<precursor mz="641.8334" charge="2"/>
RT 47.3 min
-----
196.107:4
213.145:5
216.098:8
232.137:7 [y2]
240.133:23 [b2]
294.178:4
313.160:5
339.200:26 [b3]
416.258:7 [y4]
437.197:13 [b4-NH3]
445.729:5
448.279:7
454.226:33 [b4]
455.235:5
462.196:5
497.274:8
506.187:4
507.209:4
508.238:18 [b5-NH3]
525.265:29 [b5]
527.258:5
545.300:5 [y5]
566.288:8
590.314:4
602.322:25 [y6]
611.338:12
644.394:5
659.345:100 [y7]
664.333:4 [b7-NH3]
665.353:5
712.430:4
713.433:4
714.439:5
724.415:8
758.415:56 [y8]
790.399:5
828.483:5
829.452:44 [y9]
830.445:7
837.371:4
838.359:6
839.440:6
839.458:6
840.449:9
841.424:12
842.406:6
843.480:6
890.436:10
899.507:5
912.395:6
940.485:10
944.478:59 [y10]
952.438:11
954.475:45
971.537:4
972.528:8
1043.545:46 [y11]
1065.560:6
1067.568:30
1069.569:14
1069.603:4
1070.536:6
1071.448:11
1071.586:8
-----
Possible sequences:
1) (+26)-VNVDAVGGEALGR | 80%
Measured neutral mass: 1281.652 Da

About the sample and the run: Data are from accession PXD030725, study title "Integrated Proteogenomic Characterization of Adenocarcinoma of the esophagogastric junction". Sample species: Homo sapiens. Sample details: material: esophagogastric junction tissue. The digesting enzyme was trypsin. The mass spectrometer used for acquisition was autoflex.